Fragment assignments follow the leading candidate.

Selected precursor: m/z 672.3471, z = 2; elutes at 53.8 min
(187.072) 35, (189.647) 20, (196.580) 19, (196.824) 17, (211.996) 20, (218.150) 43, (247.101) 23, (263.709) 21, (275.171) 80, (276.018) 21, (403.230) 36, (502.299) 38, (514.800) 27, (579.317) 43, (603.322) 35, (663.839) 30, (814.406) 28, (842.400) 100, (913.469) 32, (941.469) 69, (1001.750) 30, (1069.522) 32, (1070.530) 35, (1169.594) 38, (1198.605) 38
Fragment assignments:
  218.150 y2
  275.171 y3
  403.230 y4
  502.299 y5
  514.800 y9²⁺
  579.317 y10²⁺
  187.072 b2
  842.400 b7
  941.469 b8
  1069.522 b9
  814.406 a7
  913.469 a8
  663.839 precursor-NH3²⁺
  1070.530 b9 M+1
Putative IDs: {"ADEIRQEVQGAK": "very strong, 99%"}
Modifications: none
Theoretical neutral mass: 1342.6841 Da
Precursor mass error: -3.3 ppm
Matched intensity: 69%
Organism: Chlorobaculum tepidum
Neutral mass: 1342.680 Da
Specificity: one end was not made by the enzyme
Residues whose order the peaks leave open: A1-D2, I4-E7, A11-K12

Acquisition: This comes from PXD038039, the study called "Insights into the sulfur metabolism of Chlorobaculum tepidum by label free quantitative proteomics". The sample comes from Chlorobaculum tepidum TLS. Proteolytic enzyme: trypsin. The experiment used HCD for fragmentation.